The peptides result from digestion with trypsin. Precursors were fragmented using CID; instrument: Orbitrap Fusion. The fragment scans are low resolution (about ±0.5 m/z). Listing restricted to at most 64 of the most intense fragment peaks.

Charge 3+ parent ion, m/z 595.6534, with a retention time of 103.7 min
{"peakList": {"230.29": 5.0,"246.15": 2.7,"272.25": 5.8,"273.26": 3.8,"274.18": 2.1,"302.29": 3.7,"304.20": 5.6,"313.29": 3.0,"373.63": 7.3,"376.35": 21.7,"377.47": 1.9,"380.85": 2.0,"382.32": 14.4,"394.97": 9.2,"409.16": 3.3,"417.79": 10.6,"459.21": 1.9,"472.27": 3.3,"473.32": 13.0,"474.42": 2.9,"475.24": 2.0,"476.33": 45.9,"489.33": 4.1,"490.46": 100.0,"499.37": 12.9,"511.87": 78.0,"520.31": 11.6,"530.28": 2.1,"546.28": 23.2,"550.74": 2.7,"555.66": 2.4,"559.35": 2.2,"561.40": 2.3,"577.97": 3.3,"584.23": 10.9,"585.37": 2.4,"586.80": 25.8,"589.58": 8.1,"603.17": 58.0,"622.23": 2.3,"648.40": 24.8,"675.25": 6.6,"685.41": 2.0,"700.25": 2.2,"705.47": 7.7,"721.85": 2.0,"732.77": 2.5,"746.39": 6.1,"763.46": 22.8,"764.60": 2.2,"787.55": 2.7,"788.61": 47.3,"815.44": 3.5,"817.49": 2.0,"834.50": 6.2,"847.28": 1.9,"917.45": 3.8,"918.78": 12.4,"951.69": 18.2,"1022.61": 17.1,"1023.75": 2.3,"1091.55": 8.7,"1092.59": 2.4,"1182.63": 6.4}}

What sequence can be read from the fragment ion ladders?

For the precursor at m/z 595.6534 in charge state 3+, the neutral mass is 1783.938 Da.

y ions read from the C-terminal end; the starting point is water plus a proton (19.018):
y1 376.35: +357.33 = K(+229.16)
y2 490.46: +114.11 = N
y3 603.17: +112.71 = L/I
y4 763.46: +160.29 = C(+57.02)
y5 834.50: +71.04 = A
The gap from the last y ion to the whole peptide (MH+) is 950.45, which corresponds to an unread stretch

b series, read from the N-terminus, starting from a proton (1.007):
b ion 561.40: +560.39 = an unread stretch
b ion 675.25: +113.85 = possibly N, or G + G
b ion 788.61: +113.36 = L/I
b ion 951.69: +163.08 = Y
b ion 1022.61: +70.92 = A
b ion 1182.63: +160.02 = C(+57.02)
What is left from the last b ion to MH+ less water: 584.31 = an unread stretch

Partial sequence: {560.39}{113.85}LYAC[Carbamidomethyl]LNK[TMT6plex]. Mass does not tell L from I, so L stands for either.

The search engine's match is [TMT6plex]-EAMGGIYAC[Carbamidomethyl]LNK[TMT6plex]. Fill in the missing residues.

The gap of 560.39 is [TMT6plex]-EAM, calculated 560.283.
The gap of 113.85 is GG, calculated 114.043.
Peptide mass: 1783.937 Da (calculated).

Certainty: 0.99
Peak annotations:
y3^2: 302.29
y1: 376.35
y1 13C: 377.47
y4^2: 382.32
b6^2: 394.97
y5^2: 417.79
y2-NH3: 473.32
y2-NH3 13C: 474.42
b7^2: 476.33
y2: 490.46
y6^2: 499.37
b8^2: 511.87
b3: 561.40
y8^2: 584.23
y3: 603.17
b10^2: 648.40
b5: 675.25
y4-NH3: 746.39
y4: 763.46
y4 13C: 764.60
b6: 788.61
y5: 834.50
b7: 951.69
b8: 1022.61
b8 13C: 1023.75
b9: 1182.63